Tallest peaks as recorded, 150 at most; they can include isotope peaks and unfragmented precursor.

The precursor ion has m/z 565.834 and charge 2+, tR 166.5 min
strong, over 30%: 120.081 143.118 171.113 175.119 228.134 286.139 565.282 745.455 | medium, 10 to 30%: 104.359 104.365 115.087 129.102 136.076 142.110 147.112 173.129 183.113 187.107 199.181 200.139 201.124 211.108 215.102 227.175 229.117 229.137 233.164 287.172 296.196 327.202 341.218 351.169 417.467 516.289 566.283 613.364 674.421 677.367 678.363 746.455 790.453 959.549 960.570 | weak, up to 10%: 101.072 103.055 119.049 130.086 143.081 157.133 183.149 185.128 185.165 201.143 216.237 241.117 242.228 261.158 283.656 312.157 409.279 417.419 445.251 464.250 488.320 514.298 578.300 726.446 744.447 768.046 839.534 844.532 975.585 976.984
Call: LNLLVNIM(ox)GK (99%)
Elemental formula: C50H91N13O14S; Theoretical neutral mass: 1129.6529 Da; Bond coverage: 7 of 9; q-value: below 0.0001; Order not fixed by the main ion series: L1-N2, M8-G9
Fragment annotation:
m/z 129.102: y1-H2O+
m/z 130.086: y1-NH3+
m/z 147.112: y1+
m/z 187.107: y2-NH3+
m/z 200.139: a2+
m/z 201.143: a2+ 13C
m/z 211.108: b2-NH3+
m/z 228.134: b2+
m/z 229.137: b2+ 13C
m/z 287.172: y3-CH4SO+
m/z 327.202: int. LVN
m/z 341.218: b3+
m/z 351.169: y3+
m/z 464.250: y4+
m/z 514.298: y5-CH4SO+
m/z 578.300: y5+
m/z 613.364: y6-CH4SO+
m/z 677.367: y6+
m/z 726.446: y7-CH4SO+
m/z 790.453: y7+
m/z 839.534: y8-CH4SO+
Probable co-eluting peptide: GLDVASVTVLR/2 at m/z 565.33, with b2+ 171.113, y1+ 175.119, b3+ 286.139, y4+ 488.320, y6+ 674.421, y7+ 745.455, y9+ 959.549

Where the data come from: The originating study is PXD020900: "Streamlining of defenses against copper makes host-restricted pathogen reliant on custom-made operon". Sample organism: Bordetella bronchiseptica. The sample: material: cells; medium: Stainer-Scholte medium. For digestion, trypsin was used. Measurements were performed with Q Exactive as the instrument.